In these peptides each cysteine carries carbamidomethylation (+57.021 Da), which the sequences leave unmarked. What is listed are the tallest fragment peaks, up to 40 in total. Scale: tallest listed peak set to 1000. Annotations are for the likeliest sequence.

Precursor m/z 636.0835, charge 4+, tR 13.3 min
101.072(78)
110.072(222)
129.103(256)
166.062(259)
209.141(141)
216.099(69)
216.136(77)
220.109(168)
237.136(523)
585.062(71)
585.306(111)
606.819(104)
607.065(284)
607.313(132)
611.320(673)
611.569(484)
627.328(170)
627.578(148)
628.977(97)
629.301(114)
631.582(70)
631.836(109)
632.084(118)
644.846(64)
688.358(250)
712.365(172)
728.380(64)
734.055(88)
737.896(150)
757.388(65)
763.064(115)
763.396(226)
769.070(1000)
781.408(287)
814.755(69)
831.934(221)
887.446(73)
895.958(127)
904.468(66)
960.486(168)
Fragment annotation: y9 = 904.468; y13++ = 644.846; y14++ = 688.358; y15++ = 737.896; y16++ = 781.408; y17++ = 831.934; y18++ = 895.958; y19++ = 960.486; y21+++ = 712.365; y23+++ = 769.070; y24+++ = 814.755; y24++++ = 611.320; b2 = 237.136; b12++ = 627.328; y2-H2O = 216.099; y9-NH3 = 887.446; a2 = 209.141; parent-H2O++++ = 631.582; parent-NH3++++ = 631.836; internal SK = 216.136; Q immonium = 101.072; H immonium = 110.072; y24++++ iso1 = 611.569; parent-NH3++++ iso1 = 632.084
Peptide: VHGLSKEQTSVSGAQKGRKQGGSQS
Reliability: 90%
Modified residues: none
Molecular formula: C103H177N37O38
Monoisotopic mass: 2540.3055 Da
Precursor error: -0.2 ppm
Matched intensity: 70%
Backbone bonds with an ion: 11 of 24
Species: Homo sapiens
Measured neutral mass: 2540.305 Da
Specificity: one end was not made by the enzyme
Residues whose order the peaks leave open: G3-L4, S5-K6, G13-K16, G17-S25

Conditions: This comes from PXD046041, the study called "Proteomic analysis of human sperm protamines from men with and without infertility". Source organism: Homo sapiens. The sample: material: sperm; extract: acid-extracted protamines, gel bands of protamine 1 and 2. Protein digestion was performed with chymotrypsin. These spectra were measured on Orbitrap Fusion Lumos.